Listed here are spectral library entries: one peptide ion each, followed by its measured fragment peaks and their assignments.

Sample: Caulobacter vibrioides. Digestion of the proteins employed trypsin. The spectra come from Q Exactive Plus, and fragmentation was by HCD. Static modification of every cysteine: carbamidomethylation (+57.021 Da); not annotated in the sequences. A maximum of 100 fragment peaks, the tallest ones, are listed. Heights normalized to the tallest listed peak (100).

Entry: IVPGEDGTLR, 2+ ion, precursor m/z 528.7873
422.711/100% y8++
86.097/89% imm(L/I)
136.076/70%
844.414/48% y8
209.103/40%
185.165/40% a2
175.119/37% y1
747.362/32% y7
695.343/28%
110.072/25%
143.118/21%
129.102/21%
766.379/20%
171.113/17%
446.273/16% y4
848.473/16%
155.081/15%
84.082/15%
292.129/14%
690.344/14% y6
624.312/12%
120.081/11%
182.045/11%
192.077/10%
143.082/10%
213.159/10% b2
115.087/10%
102.056/10% imm(E)
147.113/9%
735.386/9%
414.271/9%
101.072/8%
181.110/6%
186.087/6%
74.061/6% imm(T)
561.299/5% y5
235.108/5%
207.113/5%
215.140/5%
553.277/5%
263.069/5%
129.066/5%
201.123/5%
322.187/5%
605.803/5%
127.087/5%
607.320/5%
699.841/5%
441.719/4%
493.266/4%
399.153/4% internal PGED
197.128/4%
200.103/4%
166.061/4%
839.375/4%
284.123/4% internal PGE
849.461/4%
97.299/4%
171.077/4%
84.045/4% imm(E-H2O)
195.076/4%
169.097/4%
598.307/4%
112.087/4% imm(R-NH3)
662.348/4%
300.155/4%
230.115/3%
248.160/3%
578.783/3%
199.071/3%
363.167/3%
113.071/3%
228.134/3%
185.129/3%
76.595/3%
Posterior probability: 99%

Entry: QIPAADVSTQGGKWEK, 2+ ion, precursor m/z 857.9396
737.369/100% y14++
214.155/96% a2
1473.736/69% y14
355.161/51% internal PAAD
197.128/37%
1020.509/31% y9
242.150/27% b2
196.144/26%
169.097/19% internal PA
224.139/17% b2-H2O
240.134/17% internal PAA
1119.582/17% y10
129.066/16%
849.427/15% p-NH3++
1234.601/15% y11
1305.643/12% y12
704.374/11% y6
305.182/11%
454.228/11% internal PAADV
141.102/11% internal PA-CO
933.484/10% y8
1376.677/9% y13
848.940/9% p-H2O++
653.325/9% y12++
426.235/9%
147.113/8% y1
469.247/8%
462.235/8% y3
391.242/8%
227.175/8%
276.156/7% y2
169.134/7%
728.361/7% y14-H2O++
468.242/7%
258.145/4% y2-H2O
129.102/4% y1-H2O
1012.508/4%
1327.640/4%
1198.579/4%
390.237/4%
632.314/3%
393.213/3% b4-NH3
832.427/3% y7
1455.722/3% y14-H2O
523.249/3%
631.311/3%
309.158/3%
136.076/3%
1129.594/3%
688.845/3% y13++
579.287/2%
204.135/2%
559.287/2%
874.400/2%
322.175/2% b3-NH3
794.417/2%
815.401/2% y7-NH3
541.262/2% internal PAADVS
130.086/2% y1-NH3
392.230/2% b4-H2O
225.123/2% b2-NH3
Posterior probability: 99%

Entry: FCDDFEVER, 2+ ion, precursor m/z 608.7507
120.081/100% imm(F)
165.102/46%
909.392/40% y7
679.340/18% y5
1069.424/17% y8
794.368/17% y6
175.119/13% y1
86.097/11%
308.106/8% b2
403.230/7% y3
133.043/7% imm(C(cam))
532.269/6% y4
191.118/6%
280.111/5% a2
291.077/5%
391.094/5% internal CDD
304.161/5% y2
276.066/5% internal CD
110.071/4%
129.102/4%
535.214/3% y8++
171.112/3%
199.180/3%
423.135/2% b3
227.175/2%
332.124/2%
599.338/1%
378.128/1% internal DDF
1051.403/1%
287.133/1% y2-NH3
277.120/1% internal FE
1052.394/1% y8-NH3
230.060/1%
101.071/1%
84.081/1%
202.087/1%
102.055/1% imm(E)
507.172/1% internal DDFE
248.069/1% internal CD-CO
878.379/1%
Posterior probability: 99%